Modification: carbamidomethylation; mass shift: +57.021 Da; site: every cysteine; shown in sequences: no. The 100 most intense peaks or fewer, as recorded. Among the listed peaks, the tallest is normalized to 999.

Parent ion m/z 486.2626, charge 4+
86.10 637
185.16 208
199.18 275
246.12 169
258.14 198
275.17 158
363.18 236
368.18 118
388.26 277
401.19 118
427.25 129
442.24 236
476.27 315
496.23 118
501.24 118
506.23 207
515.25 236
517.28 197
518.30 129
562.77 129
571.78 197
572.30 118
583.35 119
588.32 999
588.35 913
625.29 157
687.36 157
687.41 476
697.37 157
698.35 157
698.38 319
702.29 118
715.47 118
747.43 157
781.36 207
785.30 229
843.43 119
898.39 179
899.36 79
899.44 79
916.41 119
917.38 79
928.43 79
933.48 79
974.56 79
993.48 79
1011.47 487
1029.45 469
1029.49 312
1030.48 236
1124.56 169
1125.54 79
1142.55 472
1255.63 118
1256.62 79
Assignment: LLCEHQFTIIVAELQK, firm, 99%
Modifications: only the fixed ones | Formula: C88H144N22O25S | Calculated monoisotopic mass: 1941.0394 Da | Precursor mass error: -9.3 ppm | Explained intensity: 48% | Protein's organism: Homo sapiens | Observed mass: 1941.021 Da
Annotation:
* 86.10 = L/I immonium
* 199.18 = a2
* 258.14 = y2-NH3
* 275.17 = y2
* 388.26 = y3
* 476.27 = y12+++
* 506.23 = b8-H2O++
* 515.25 = b8++
* 571.78 = b9++
* 588.35 = y5
* 687.41 = y6
* 781.36 = b6
* 928.43 = b7
* 1011.47 = b8-H2O
* 1029.49 = b8
* 1124.56 = b9-H2O
* 1125.54 = b9-NH3
* 1142.55 = b9
* 1255.63 = b10

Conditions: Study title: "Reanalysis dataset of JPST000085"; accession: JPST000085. The sample analysed here came from Homo sapiens. Sample details: strain: 585A1 induced pluripotent stem cell line; material: cells. Cleavage enzyme: trypsin. Spectra were acquired on TripleTOF 5600.